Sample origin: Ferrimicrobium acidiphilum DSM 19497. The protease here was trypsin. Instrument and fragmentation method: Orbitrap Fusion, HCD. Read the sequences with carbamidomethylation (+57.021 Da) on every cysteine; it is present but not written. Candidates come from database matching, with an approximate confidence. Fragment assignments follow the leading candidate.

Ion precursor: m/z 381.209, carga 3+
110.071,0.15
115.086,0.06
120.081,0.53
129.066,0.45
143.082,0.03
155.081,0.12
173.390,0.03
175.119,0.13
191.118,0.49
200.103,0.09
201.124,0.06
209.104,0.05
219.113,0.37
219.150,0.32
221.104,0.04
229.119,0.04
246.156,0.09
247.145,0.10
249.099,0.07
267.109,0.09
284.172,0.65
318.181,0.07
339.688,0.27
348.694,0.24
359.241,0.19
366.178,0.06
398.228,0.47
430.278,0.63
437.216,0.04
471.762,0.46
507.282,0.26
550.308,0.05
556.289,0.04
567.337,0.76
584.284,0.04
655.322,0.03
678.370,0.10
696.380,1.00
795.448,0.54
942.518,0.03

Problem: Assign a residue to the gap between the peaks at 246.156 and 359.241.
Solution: The peaks are 113.085 apart, matching leucine or isoleucine (L/I) with residue mass 113.084.

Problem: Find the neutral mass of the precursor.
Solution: Applying (m/z − 1.00728) × 3 yields 1140.605 Da.

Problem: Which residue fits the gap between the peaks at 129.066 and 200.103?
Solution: gap=71.037; residue=alanine (A); residue mass=71.037

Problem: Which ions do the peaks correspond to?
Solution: {"175.119": "y1 +R", "246.156": "y2 +A", "359.241": "y3 +L", "430.278": "y4 +A", "567.337": "y5 +H", "284.172": "y5++", "696.380": "y6 +E", "348.694": "y6++", "795.448": "y7 +V", "398.228": "y7++", "942.518": "y8 +F", "471.762": "y8++", "507.282": "y9++ +A", "129.066": "b2 +GA", "200.103": "b3 +A", "550.308": "y5-NH3", "678.370": "y6-H2O", "339.688": "y6-H2O++", "115.086": "int(AA-CO)", "143.082": "int(AA)", "191.118": "int(AF-CO)", "201.124": "int(VE-CO)", "209.104": "int(HA)", "219.113": "int(AF)", "219.150": "int(FV-CO)", "229.119": "int(VE)", "247.145": "int(FV)", "249.099": "int(EH-H2O)", "267.109": "int(EH)", "318.181": "int(AFV)", "366.178": "int(VEH)", "437.216": "int(VEHA)", "110.071": "immonium H", "120.081": "immonium F"}

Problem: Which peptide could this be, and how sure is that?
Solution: GAAFVEHALAR (firm)

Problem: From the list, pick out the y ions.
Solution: y1, y2, y3, y4, y5, y6, y7, y8 and y9.

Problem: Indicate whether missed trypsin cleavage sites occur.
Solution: None present.

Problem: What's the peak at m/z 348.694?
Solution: m/z 348.694 is identified as y6++, representing the last 6 residues (EHALAR), charge 2+.